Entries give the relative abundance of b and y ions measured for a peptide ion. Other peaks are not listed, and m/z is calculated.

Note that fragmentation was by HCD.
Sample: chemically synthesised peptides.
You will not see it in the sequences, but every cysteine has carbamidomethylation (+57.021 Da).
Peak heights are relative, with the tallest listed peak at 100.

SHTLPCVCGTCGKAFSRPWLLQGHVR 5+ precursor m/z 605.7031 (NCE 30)
175.1190[9] [y1],225.0982[32] [b2],268.6450[3] [b5 2+],326.1459[14] [b3],
348.6603[6] [b6 2+],398.1945[1] [b7 2+],411.2463[3] [y3],439.2299[30] [b4],
468.2677[12] [y4],536.2827[9] [b5],553.3169[9] [y9 2+],584.6654[6] [y15 3+],
596.3263[13] [y5],638.0089[13] [y16 3+],671.6915[13] [y17 3+],674.8835[6] [y11 2+],
690.6987[42] [y18 3+],696.3134[33] [b6],709.4104[6] [y6],744.0422[100] [y19 3+],
748.4177[7] [y12 2+],777.0650[26] [y20 3+],783.9362[23] [y13 2+],795.3818[13] [b7],
830.4086[16] [y21 3+],847.9837[6] [y14 2+],862.7595[10] [y22 3+],876.4944[13] [y15 2+],
956.5098[10] [y16 2+],1007.0336[1] [y17 2+],1035.5443[3] [y18 2+],1105.6265[3] [y9],
1115.5597[1] [y19 2+]

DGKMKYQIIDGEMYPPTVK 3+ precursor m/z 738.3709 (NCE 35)
147.1128[21] [y1],173.0557[5] [b2],246.1812[8] [y2],271.1708[2] [y5 2+],
301.1506[5] [b3],347.2289[4] [y3],426.2076[3] [b7 2+],432.1911[8] [b4],
444.2816[14] [y4],482.7497[5] [b8 2+],539.2917[2] [b9 2+],541.3344[100] [y5],
560.2861[3] [b5],596.8052[1] [b10 2+],689.8372[1] [b12 2+],704.3978[13] [y6],
723.3494[3] [b6],835.4382[7] [y7],851.4080[7] [b7],964.4921[7] [b8],
1021.5023[6] [y9],1077.5762[1] [b9],1136.5293[9] [y10],1192.6030[1] [b10],
1249.6133[2] [y11]

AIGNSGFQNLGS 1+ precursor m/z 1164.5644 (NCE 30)
356.1928[66] [b4],500.2463[40] [b6],518.2569[51] [y5],647.3148[100] [b7],
775.3734[34] [b8],889.4163[45] [b9],1002.5003[66] [b10]

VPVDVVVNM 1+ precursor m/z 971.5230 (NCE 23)
197.1284[2] [b2],264.1013[2] [y2],363.1697[2] [y3],411.2238[18] [b4],
462.2381[2] [y4],510.2922[54] [b5],561.3065[2] [y5],609.3607[100] [b6],
676.3334[3] [y6],708.4291[69] [b7],822.4720[27] [b8],872.4546[4] [y8]

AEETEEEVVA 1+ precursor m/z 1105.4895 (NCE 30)
201.0870[57] [b2],330.1296[60] [b3],431.1772[40] [b4],560.2198[46] [b5],
689.2625[74] [b6],818.3051[100] [b7],917.3735[34] [b8],1034.4524[85] [y9]

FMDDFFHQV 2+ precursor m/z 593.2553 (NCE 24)
246.1448[3] [y2],279.1162[24] [b2],383.2037[10] [y3],394.1431[7] [b3],
509.1701[6] [b4],519.7211[4] [y8 2+],530.2722[9] [y4],534.7158[4] [b8 2+],
656.2385[3] [b5],677.3406[11] [y5],792.3675[14] [y6],803.3069[2] [b6],
907.3945[100] [y7],940.3658[3] [b7],1038.4349[21] [y8],1068.4244[1] [b8]

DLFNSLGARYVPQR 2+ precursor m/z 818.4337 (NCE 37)
175.1190[23] [y1],229.1183[64] [b2],376.1867[25] [b3],490.2296[10] [b4],
499.2987[32] [y4],577.2617[12] [b5],630.8440[11] [y11 2+],662.3621[25] [y5],
760.9202[100] [y13 2+],974.5054[24] [b9],1137.5687[15] [b10],1146.6378[10] [y10]

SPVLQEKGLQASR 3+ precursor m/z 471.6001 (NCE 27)
175.1190[3] [y1],185.0921[20] [b2],262.1510[2] [y2],284.1605[15] [b3],
333.1881[6] [y3],380.2272[3] [y7 2+],397.2445[4] [b4],444.7485[8] [y8 2+],
461.2467[9] [y4],508.7778[26] [y9 2+],565.3198[100] [y10 2+],574.3307[1] [y5],
614.8541[75] [y11 2+],619.8406[2] [b12 2+],631.3522[18] [y6],663.3804[13] [y12 2+],
759.4471[5] [y7],888.4897[7] [y8],1016.5483[1] [y9]

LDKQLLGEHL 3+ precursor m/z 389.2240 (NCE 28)
132.1019[3] [y1],229.1183[5] [b2],243.1396[1] [b4 2+],269.1608[61] [y2],
284.6581[3] [y5 2+],299.6816[2] [b5 2+],357.2133[9] [b3],398.2034[6] [y3],
455.2249[100] [y4],469.2769[11] [y8 2+],485.2718[38] [b4],517.7851[4] [b9 2+],
526.7904[21] [y9 2+],568.3090[40] [y5],598.3559[28] [b5],681.3930[17] [y6],
809.4516[9] [y7]

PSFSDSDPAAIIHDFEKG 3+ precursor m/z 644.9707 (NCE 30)
185.0921[67] [b2],204.1343[35] [y2],332.1605[13] [b3],333.1768[8] [y3],
366.6692[22] [y6 2+],419.1925[8] [b4],423.2112[16] [y7 2+],479.7533[9] [y8 2+],
480.2453[21] [y4],515.2719[11] [y9 2+],534.2195[23] [b5],550.7904[6] [y10 2+],
595.2722[35] [y5],599.3168[89] [y11 2+],656.8303[7] [y12 2+],700.3463[20] [y13 2+],
727.3333[8] [b14 2+],732.3311[76] [y6],736.2784[100] [b7],757.8597[18] [y14 2+],
800.8676[4] [b15 2+],801.3757[38] [y15 2+],845.4152[69] [y7],865.3889[11] [b16 2+],
874.9099[30] [y16 2+],904.3683[24] [b9],918.4260[28] [y17 2+],958.4993[28] [y8],
975.4054[35] [b10],1029.5364[30] [y9],1088.4895[10] [b11],1100.5735[12] [y10],
1197.6262[46] [y11],1312.6532[5] [y12]

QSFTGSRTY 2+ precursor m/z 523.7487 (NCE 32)
182.0812[5] [y1],216.0979[11] [b2],283.1288[4] [y2],342.6692[5] [y6 2+],
363.1663[4] [b3],416.2034[1] [y7 2+],433.2118[13] [b8 2+],439.2299[4] [y3],
526.2620[18] [y4],583.2834[100] [y5],684.3311[82] [y6],831.3995[63] [y7],
918.4316[23] [y8]